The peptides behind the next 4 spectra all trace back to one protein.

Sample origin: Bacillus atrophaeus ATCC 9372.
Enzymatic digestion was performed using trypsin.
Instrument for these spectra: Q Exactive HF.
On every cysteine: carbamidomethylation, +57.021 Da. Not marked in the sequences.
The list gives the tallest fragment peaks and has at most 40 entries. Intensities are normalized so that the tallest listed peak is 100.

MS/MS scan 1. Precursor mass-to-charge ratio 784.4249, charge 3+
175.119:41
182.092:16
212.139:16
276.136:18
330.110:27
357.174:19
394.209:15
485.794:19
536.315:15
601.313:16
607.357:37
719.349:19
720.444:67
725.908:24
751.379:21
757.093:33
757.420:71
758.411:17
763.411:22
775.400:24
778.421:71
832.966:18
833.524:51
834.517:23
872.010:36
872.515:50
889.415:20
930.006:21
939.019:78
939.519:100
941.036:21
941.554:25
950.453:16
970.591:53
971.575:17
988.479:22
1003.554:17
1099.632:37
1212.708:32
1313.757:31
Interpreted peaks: 175.12 (y1+ +R), 536.32 (y4+ +FTI), 607.36 (y5+ +A), 720.44 (y6+ +L), 833.52 (y7+ +L), 970.59 (y8+ +H), 485.79 (y8++), 1099.63 (y9+ +E), 1212.71 (y10+ +L), 1313.76 (y11+ +T), 725.91 (y12++ +H), 939.02 (y16++), 930.01 (y16-H2O++), 182.09 (b2-H2O+), 330.11 (b3-NH3+), 778.42 (precursor-H2O+++), 276.14 (int. M[+15.9949]K), 939.52 (y16++ 13C)
Best match: QAM[+15.9949]KPDTIHTLEHLLAFTIR
Reliability: near certain, 99%

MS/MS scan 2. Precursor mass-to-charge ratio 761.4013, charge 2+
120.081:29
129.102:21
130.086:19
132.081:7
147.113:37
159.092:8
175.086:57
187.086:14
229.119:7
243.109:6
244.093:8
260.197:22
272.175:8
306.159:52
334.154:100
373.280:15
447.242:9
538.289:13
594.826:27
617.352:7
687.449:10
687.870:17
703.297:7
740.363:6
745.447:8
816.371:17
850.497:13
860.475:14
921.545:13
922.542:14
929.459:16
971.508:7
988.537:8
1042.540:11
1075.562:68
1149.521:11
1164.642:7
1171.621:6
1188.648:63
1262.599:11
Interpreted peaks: 147.11 (y1+ +K), 260.20 (y2+ +L), 373.28 (y3+ +L), 617.35 (y5+ +ED), 745.45 (y6+ +K), 860.48 (y7+ +D), 988.54 (y8+ +Q), 1075.56 (y9+ +S), 538.29 (y9++), 1188.65 (y10+ +L), 594.83 (y10++), 687.87 (y11++ +W), 334.15 (b2+ +FW), 447.24 (b3+ +L), 1149.52 (b9+), 1262.60 (b10+ +L), 129.10 (y1-H2O+), 130.09 (y1-NH3+), 971.51 (y8-NH3+), 1171.62 (y10-NH3+), 306.16 (a2+), 229.12 (int. DL), 244.09 (int. QD), 120.08 (imm(F)), 159.09 (imm(W))
Best match: FWLSQDKEDLLK
Reliability: near certain, 99%

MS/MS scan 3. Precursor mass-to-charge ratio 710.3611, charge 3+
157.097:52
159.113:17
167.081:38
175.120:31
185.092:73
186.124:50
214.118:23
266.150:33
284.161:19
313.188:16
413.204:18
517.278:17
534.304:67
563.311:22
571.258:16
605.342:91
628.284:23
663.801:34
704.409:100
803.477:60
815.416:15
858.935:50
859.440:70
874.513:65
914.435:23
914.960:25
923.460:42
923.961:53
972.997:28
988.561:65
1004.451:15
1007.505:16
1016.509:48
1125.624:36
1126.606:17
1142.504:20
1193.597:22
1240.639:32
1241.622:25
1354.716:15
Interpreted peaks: 175.12 (y1+ +R), 534.30 (y4+ +PYV), 605.34 (y5+ +A), 704.41 (y6+ +V), 803.48 (y7+ +V), 874.51 (y8+ +A), 988.56 (y9+ +N), 1125.62 (y10+ +H), 563.31 (y10++), 1240.64 (y11+ +D), 815.42 (y14++ +FEL), 858.94 (y15++ +S), 923.46 (y16++ +E), 973.00 (y17++ +V), 1016.51 (y18++ +S), 185.09 (b2+ +PS), 284.16 (b3+ +V), 413.20 (b4+ +E), 1004.45 (b9+), 571.26 (b10++ +H), 628.28 (b11++ +N), 663.80 (b12++ +A), 517.28 (y4-NH3+), 914.96 (y16-NH3++), 1007.51 (y18-H2O++), 167.08 (b2-H2O+), 266.15 (b3-H2O+), 157.10 (a2+), 859.44 (y15++ 13C), 923.96 (y16++ 13C)
Best match: PSVESFELDHNAVVAPYVR
Reliability: near certain, 99%

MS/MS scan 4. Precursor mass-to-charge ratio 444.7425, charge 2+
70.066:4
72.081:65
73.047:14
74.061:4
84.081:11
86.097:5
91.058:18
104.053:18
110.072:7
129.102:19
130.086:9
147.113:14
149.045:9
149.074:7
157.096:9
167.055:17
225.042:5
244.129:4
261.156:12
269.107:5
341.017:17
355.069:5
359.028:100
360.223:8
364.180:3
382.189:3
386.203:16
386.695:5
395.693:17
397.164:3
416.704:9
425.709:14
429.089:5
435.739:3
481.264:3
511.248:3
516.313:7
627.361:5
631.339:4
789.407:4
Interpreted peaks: 147.11 (y1+ +K), 261.16 (y2+ +N), 360.22 (y3+ +V), 516.31 (y5+ +GV), 631.34 (y6+ +D), 789.41 (y8+ +GT), 157.10 (b2+ +VG), 130.09 (y1-NH3+), 244.13 (y2-NH3+), 386.20 (y8-H2O++), 386.70 (y8-NH3++), 511.25 (b6-H2O+), 129.10 (a2+), 435.74 (precursor-H2O++), 72.08 (imm(V)), 74.06 (imm(T)), 84.08 (imm(K-NH3))
Best match: VGTDGVVNK
Reliability: near certain, 99%

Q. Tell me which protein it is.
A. S-ribosylhomocysteine lyase (luxS, A0ABM5M0I2).

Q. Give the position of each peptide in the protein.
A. PSVESFELDHNAVVAPYVR (2-20), VGTDGVVNK (27-35), QAMKPDTIHTLEHLLAFTIR (46-65), FWLSQDKEDLLK (143-154).

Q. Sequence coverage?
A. Covered: 60 of 157 residues = 38%.